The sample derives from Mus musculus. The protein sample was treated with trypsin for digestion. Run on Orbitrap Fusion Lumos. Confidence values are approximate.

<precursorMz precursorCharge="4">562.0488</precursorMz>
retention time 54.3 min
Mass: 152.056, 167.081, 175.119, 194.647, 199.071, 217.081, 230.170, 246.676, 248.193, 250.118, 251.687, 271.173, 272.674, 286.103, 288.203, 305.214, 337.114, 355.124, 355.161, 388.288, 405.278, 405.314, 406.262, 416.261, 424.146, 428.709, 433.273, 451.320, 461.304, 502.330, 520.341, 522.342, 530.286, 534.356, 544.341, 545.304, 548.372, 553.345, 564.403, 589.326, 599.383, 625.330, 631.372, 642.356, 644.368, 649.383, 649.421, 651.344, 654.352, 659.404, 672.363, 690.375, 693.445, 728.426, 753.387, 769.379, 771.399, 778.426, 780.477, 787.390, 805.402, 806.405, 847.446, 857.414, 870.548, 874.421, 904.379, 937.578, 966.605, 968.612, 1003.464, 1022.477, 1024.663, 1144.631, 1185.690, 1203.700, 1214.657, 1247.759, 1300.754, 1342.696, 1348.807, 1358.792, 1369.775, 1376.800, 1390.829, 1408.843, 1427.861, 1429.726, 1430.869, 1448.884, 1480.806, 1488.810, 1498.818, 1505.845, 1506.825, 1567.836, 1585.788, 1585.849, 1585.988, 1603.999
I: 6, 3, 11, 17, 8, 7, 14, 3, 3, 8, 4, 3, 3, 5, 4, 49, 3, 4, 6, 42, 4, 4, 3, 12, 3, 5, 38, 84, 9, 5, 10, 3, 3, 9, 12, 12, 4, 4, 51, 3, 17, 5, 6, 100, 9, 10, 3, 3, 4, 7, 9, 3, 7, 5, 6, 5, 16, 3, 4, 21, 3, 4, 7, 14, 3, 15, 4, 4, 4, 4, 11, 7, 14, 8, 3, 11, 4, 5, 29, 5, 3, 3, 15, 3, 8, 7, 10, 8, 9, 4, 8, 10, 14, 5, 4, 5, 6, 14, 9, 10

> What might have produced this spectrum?
[+42.0106]-SK[+304.2071]SES[+79.9663]PK[+304.2071]EPEQLR, 0.98

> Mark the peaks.
  175.119 y1
  271.173 y2-NH3
  272.674 b2-H2O²⁺
  288.203 y2
  305.214 whole tag
  355.161 internal PEQ
  416.261 y3
  534.356 a2
  544.341 b2-H2O
  545.304 y4
  625.330 y5-NH3
  631.372 b3-H2O
  642.356 y5
  649.383 b3
  659.404 internal PK[+304.2071]E
  753.387 y6-H2O
  771.399 y6
  778.426 b4
  847.446 b5-H3PO4
  1185.690 y7-H2O
  1203.700 y7
  1300.754 y8
  1369.775 y9-H3PO4
  1376.800 b7-H3PO4
  1498.818 y10-H3PO4
  1505.845 b8-H3PO4
  1585.849 y11-H3PO4

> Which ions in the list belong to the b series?
b3 and b4.

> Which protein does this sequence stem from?
Heterogeneous nuclear ribonucleoprotein A1 (Hnrnpa1, P49312), residues 2 to 14.